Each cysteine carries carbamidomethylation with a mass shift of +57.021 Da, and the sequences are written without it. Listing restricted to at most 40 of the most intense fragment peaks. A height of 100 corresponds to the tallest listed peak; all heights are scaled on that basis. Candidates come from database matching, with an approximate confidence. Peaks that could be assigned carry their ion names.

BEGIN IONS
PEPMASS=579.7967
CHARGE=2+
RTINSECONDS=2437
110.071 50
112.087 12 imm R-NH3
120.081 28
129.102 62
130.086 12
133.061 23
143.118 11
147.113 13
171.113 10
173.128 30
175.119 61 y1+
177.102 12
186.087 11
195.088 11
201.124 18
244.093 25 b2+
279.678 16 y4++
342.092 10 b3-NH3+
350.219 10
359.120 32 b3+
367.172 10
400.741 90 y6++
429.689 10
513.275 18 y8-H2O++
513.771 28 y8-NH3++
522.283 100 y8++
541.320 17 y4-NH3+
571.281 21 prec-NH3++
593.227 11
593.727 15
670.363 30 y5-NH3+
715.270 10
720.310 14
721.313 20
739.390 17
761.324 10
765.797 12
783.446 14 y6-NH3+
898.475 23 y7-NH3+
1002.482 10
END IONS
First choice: DQDIENLRR
Match probability: 99%
PTMs: none
Elemental formula: C46H79N17O18
Bond coverage: 5 of 8
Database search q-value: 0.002
Protein match: Methylenetetrahydrofolate reductase (metF, A0A857DI05)
Location: 156-164
Taxon: Dehalobacter restrictus
Precursor neutral mass: 1157.579 Da

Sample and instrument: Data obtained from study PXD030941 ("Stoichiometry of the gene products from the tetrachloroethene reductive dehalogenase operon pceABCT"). This sample is of Dehalobacter restrictus origin. Digestion enzyme: trypsin. The mass spectrometer used was Orbitrap Exploris 480, with HCD as the fragmentation method.